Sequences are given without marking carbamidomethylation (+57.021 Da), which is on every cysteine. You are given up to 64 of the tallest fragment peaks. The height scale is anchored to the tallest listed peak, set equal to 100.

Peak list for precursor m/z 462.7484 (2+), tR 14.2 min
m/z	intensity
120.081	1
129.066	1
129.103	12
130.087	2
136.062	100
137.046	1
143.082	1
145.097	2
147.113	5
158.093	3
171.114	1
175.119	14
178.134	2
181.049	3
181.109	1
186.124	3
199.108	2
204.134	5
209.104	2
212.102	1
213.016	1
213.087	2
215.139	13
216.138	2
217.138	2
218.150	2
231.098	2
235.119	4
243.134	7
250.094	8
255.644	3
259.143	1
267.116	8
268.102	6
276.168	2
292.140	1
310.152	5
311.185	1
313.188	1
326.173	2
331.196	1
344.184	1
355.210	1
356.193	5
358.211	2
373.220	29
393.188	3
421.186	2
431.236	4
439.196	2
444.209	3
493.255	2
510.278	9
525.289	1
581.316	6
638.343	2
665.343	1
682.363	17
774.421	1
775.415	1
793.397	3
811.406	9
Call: IETAHPTR (0.99)
Mods: none
Calculated mass: 923.4825 Da
Precursor mass error: -0.3 ppm
Backbone bonds with an ion: 7 of 7
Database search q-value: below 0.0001
Protein match: Bifunctional protein GlmU (glmU, B4F0E9)
Protein positions: 212-219
Observed mass: 923.482 Da
Stretches of unproven order: none
Marked peaks:
m/z 158.09: y1-NH3+
m/z 175.12: y1+
m/z 215.14: a2+
m/z 243.13: b2+
m/z 255.64: y4++
m/z 259.14: y2-NH3+
m/z 276.17: y2+
m/z 292.14: int TAH-H2O
m/z 310.15: int TAH
m/z 326.17: b3-H2O+
m/z 344.18: b3+
m/z 355.21: y3-H2O+
m/z 356.19: y3-NH3+
m/z 373.22: y3+
m/z 439.20: int ETAH
m/z 493.26: y4-NH3+
m/z 510.28: y4+
m/z 581.32: y5+
m/z 665.34: y6-NH3+
m/z 682.36: y6+
m/z 793.40: y7-H2O+
m/z 811.41: y7+

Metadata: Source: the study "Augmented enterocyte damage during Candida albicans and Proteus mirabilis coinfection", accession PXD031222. Species listed for the study: Candida albicans and Proteus mirabilis HI4320. Experimental condition: strain: HI4320; medium: KBM cell culture medium; treatment: none (unconditioned medium); time: 5 h. Digestion of the proteins employed trypsin. The mass spectrometer was Q Exactive HF.